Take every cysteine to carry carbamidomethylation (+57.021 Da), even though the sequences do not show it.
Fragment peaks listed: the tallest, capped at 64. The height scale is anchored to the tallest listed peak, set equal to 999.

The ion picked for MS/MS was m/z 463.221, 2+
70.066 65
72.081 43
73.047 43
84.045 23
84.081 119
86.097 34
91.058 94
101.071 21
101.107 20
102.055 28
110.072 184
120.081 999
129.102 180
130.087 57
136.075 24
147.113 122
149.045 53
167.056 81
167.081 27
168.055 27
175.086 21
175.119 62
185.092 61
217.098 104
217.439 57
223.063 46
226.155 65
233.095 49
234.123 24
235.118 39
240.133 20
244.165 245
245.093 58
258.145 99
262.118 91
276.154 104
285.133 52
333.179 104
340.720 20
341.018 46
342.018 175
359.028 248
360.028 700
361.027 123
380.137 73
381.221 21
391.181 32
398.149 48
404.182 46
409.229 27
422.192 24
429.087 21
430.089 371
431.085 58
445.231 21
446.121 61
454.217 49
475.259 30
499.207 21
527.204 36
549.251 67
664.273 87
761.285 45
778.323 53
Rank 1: EMHFHPK (95%)
Matched intensity: 42% | Order not fixed by the main ion series: E1-M2
Interpreted peaks: {"70.07": "imm P", "84.05": "imm E-H2O", "84.08": "imm K-NH3", "101.11": "imm K", "102.06": "a1", "110.07": "imm H", "120.08": "imm F", "129.10": "y1-H2O", "130.09": "y1-NH3", "147.11": "y1", "226.16": "y2-H2O", "233.10": "a2", "244.17": "y2", "333.18": "y5²⁺", "380.14": "b3-H2O", "381.22": "y3", "398.15": "b3", "422.19": "internal-HFH", "454.22": "prec-H2O²⁺", "527.20": "b4-H2O"}
Likely also present: FNDGTDEK, charge 2, m/z 463.20; its peaks: b2 262.12, y2 276.15, y3 391.18, y5 549.25, y6 664.27, y7 778.32

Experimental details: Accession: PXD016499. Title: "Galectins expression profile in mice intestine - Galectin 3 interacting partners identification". The sample originates from Mus musculus. Sample details: strain: C57BL/6; material: jejunum enterocytes. Digest: trypsin. For these spectra the fragmentation method was HCD.